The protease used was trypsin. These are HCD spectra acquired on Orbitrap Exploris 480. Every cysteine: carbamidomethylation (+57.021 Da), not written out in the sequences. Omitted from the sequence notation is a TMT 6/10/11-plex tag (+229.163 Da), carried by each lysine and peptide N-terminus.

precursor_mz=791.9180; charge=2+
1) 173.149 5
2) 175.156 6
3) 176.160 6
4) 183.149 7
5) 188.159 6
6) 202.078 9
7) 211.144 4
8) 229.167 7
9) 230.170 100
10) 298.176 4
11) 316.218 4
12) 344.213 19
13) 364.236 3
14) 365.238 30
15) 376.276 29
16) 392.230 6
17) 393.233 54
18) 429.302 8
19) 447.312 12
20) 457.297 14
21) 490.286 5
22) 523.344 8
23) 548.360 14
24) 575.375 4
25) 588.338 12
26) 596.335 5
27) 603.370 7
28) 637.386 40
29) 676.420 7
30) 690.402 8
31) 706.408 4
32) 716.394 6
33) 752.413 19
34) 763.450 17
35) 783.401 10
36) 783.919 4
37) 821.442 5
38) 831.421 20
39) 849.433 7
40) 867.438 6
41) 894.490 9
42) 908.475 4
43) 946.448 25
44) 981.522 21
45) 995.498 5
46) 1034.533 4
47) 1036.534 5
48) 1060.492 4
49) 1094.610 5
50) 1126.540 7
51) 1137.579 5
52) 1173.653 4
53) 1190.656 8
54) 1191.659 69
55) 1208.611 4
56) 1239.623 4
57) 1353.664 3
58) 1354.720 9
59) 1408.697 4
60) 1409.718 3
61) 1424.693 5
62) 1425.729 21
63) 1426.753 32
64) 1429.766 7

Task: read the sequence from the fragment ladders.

Precursor: m/z 791.9180; charge: 2+; neutral mass: 1581.821 Da.

y ladder (C-terminus first), start = water + proton (19.018):
y1 376.276: +357.258 = K(+229.16)
y2 523.344: +147.068 = F
y3 637.386: +114.042 = N
y4 752.413: +115.027 = a mass that would fit D
y5 867.438: +115.025 = D
y6 995.498: +128.060 = Q
y7 1126.540: +131.042 = M
y8 1239.623: +113.083 = L/I
Spacing between the final y ion and MH+: 343.21 = N with the terminal +229.16

From a start of one proton (1.007), the b ions read from the N-terminal end:
b1 344.213: +343.206 = N with the terminal +229.16
b2 457.297: +113.084 = L/I
b3 588.338: +131.041 = M
b4 716.394: +128.056 = Q
b5 831.421: +115.027 = D
b6 946.448: +115.027 = a mass that would fit D
b7 1060.492: +114.044 = N
How far from the last b ion to MH+ minus water? 504.33 = maybe F + K(+229.16); order not shown

Partial sequence: NLMQD(115.027 Da)NFK. Any L could be I.

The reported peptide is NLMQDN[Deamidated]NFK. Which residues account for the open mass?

115.027 = N[Deamidated] (calculated 115.027)
Calculated mass 1581.823 Da; observed 1581.821 Da.

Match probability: 0.99
Interpreted peaks: 376.276 (y1), 523.344 (y2), 637.386 (y3), 752.413 (y4), 867.438 (y5), 995.498 (y6), 1126.540 (y7), 1239.623 (y8), 344.213 (b1), 457.297 (b2), 588.338 (b3), 716.394 (b4), 831.421 (b5), 946.448 (b6), 1060.492 (b7), 849.433 (y5-18), 316.218 (a1), 429.302 (a2), 783.401 (p-17^2), 230.170 (cleaved tag)